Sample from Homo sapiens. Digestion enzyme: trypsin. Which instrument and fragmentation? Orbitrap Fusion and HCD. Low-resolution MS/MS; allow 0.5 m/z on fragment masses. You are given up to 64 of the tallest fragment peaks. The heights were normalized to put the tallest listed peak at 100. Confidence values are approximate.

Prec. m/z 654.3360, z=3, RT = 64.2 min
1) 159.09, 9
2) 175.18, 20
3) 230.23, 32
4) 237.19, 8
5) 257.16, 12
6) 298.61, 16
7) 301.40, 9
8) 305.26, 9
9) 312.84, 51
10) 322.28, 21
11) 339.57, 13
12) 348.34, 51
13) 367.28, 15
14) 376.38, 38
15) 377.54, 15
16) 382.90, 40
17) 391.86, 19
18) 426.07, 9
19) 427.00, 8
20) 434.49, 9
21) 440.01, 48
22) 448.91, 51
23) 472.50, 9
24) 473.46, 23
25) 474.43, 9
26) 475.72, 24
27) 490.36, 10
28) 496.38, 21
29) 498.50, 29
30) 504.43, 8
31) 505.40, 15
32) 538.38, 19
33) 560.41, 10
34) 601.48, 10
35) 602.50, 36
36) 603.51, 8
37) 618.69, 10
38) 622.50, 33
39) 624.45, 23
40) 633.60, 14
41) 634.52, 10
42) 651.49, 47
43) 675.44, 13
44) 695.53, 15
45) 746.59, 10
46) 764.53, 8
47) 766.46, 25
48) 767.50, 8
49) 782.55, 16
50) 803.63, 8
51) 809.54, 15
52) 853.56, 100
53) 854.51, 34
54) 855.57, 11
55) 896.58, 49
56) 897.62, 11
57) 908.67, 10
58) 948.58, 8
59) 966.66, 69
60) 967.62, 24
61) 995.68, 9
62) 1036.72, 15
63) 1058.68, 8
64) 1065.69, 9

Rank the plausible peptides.
  [TMT6plex]-HEQASNVLSDISEFR, probability 0.99

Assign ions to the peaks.
175.18: y1; 305.26: y2-NH3; 312.84: b3++; 322.28: y2; 348.34: b4++; 367.28: b1; 391.86: b5++; 448.91: b6++; 496.38: b2; 498.50: b7++; 538.38: y4; 624.45: b3; 651.49: y5; 695.53: b4; 764.53: b5-H2O; 766.46: y6; 767.50: y6 13C; 782.55: b5; 853.56: y7; 854.51: y7 13C; 896.58: b6; 897.62: b6 13C; 948.58: y8-H2O; 966.66: y8; 967.62: y8 13C; 995.68: b7; 1065.69: y9

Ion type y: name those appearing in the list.
y1, y2, y4, y5, y6, y7, y8 and y9.

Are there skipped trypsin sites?
No missed cleavages.

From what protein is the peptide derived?
THO complex subunit 2 (THOC2, Q8NI27), residues 63 to 77.